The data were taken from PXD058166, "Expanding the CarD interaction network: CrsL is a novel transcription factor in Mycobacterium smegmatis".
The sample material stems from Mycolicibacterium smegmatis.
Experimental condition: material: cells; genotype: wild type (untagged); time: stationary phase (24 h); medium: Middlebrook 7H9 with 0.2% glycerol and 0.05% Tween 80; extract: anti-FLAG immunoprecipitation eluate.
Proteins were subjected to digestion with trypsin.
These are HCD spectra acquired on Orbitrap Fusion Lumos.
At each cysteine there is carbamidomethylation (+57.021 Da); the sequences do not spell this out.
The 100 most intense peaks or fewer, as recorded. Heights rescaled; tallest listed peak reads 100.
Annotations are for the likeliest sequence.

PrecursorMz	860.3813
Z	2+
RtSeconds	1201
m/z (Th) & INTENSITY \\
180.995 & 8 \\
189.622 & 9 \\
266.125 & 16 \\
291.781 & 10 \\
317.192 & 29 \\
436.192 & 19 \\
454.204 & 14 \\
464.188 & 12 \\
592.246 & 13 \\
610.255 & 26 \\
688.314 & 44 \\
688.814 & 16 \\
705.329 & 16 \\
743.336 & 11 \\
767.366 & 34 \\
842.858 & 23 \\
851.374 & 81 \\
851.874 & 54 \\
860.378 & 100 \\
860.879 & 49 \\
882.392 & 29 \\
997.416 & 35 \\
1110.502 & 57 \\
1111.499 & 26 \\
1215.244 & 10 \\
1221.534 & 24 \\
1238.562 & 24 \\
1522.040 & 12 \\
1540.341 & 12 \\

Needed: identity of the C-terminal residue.
Arginine, i.e. R.

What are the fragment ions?
266.13  QH internal
317.19  y3
464.19  b4-H2O
592.25  b5-H2O
610.26  b5
688.31  y12²⁺
688.81  y12²⁺+i
705.33  b6-H2O
743.34  y13-H2O²⁺
767.37  y7
851.37  precursor-H2O²⁺
851.87  precursor-H2O²⁺+i
860.38  precursor²⁺
860.88  precursor²⁺+i
882.39  y8
997.42  y9
1110.50  y10
1111.50  y10+i
1221.53  y11-NH3
1238.56  y11

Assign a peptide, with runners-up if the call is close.
ESQHQLDDYTADAAR (confident)

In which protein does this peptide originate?
Glycerol-3-phosphate dehydrogenase (MSMEG_6761, A0R730), residues 542 to 556 (not unique: other genes encoding it, 1).

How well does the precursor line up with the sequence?
Calculated m/z 860.3821 implies an error of -0.9 ppm.

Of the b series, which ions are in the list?
b5.

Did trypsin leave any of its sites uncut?
Missed cleavages: none.